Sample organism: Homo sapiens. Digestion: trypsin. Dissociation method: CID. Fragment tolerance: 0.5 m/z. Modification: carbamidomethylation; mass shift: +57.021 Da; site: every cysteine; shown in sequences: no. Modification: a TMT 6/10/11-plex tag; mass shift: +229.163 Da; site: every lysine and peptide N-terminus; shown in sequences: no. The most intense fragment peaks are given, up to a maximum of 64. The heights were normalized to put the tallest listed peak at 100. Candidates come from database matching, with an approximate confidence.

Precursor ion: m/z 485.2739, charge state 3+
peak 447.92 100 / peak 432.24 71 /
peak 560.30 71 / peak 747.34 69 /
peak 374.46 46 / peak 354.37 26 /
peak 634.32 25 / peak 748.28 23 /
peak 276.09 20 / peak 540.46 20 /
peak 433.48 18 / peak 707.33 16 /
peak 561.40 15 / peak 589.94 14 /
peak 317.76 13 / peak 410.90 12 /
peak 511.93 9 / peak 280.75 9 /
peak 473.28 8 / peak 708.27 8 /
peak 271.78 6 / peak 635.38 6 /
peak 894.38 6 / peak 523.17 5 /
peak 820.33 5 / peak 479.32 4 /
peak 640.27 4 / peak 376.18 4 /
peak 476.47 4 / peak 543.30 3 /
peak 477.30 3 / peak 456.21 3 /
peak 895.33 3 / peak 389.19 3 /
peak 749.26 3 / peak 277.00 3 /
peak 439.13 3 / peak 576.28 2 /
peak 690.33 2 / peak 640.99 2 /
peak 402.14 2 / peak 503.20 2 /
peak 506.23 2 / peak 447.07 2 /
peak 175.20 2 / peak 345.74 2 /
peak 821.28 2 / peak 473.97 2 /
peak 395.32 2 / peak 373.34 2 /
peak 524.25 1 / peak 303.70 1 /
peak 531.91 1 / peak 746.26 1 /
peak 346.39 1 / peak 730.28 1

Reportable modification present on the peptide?
No reportable modification.

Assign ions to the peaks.
447.92 [b5²⁺]; 432.24 [y4]; 560.30 [y5]; 747.34 [b4]; 354.37 [y6²⁺]; 634.32 [b3]; 748.28 [b4 M+1]; 276.09 [y2]; 540.46 [b7²⁺]; 707.33 [y6]; 561.40 [y5 M+1]; 589.94 [b8²⁺]; 317.76 [b3²⁺]; 410.90 [y7²⁺]; 511.93 [b6²⁺]; 280.75 [y5²⁺]; 708.27 [y6 M+1]; 635.38 [b3 M+1]; 894.38 [b5]; 820.33 [y7]; 640.27 [b9²⁺]; 895.33 [b5 M+1]; 690.33 [y6-NH3]; 506.23 [b2]; 175.20 [y1]; 821.28 [y7 M+1]

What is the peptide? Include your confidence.
EFQLFQGVTR
Probability: 0.90

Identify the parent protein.
tRNA (cytidine(32)/guanosine(34)-2'-O)-methyltransferase (FTSJ1, Q9UET6), residues 35 to 44.